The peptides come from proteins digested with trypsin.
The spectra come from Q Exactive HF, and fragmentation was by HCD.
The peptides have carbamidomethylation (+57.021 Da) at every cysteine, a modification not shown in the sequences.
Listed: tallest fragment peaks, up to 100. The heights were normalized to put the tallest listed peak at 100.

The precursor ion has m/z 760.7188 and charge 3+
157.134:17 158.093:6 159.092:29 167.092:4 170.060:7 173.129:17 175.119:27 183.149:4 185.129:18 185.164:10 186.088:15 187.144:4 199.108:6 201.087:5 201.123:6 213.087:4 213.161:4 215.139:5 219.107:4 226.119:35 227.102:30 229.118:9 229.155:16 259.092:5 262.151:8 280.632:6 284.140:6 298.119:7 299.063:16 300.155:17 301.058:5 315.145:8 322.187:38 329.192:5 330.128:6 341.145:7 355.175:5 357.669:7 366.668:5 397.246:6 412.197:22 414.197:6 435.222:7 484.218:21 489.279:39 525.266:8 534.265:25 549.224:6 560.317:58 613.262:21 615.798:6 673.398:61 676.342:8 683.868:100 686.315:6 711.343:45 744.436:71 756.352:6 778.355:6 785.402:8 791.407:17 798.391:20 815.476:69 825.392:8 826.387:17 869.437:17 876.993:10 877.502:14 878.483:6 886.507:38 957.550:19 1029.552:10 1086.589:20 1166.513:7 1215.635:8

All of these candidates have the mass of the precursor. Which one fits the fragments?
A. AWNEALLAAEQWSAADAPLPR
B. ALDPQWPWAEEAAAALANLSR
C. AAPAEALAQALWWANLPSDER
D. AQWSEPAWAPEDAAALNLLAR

ALDPQWPWAEEAAAALANLSR (B).

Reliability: 99%
Fragment matches: 175.119 y1 | 262.151 y2 | 489.279 y4 | 560.317 y5 | 673.398 y6 | 744.436 y7 | 815.476 y8 | 886.507 y9 | 957.550 y10 | 1086.589 y11 | 1215.635 y12 | 785.402 y15++ | 185.129 b2 | 300.155 b3 | 525.266 b5 | 711.343 b6 | 158.093 y1-NH3 | 869.437 y16-H2O++ | 157.134 a2 | 173.129 int. LS-CO | 186.088 int. AN | 201.087 int. AE | 201.123 int. LS | 213.087 int. DP | 226.119 int. PQ | 229.118 int. LD | 259.092 int. EE | 284.140 int. WP | 315.145 int. QW | 330.128 int. AEE | 341.145 int. DPQ | 355.175 int. PWA | 412.197 int. PQW | 484.218 int. PWAE | 613.262 int. PWAEE | 159.092 W immonium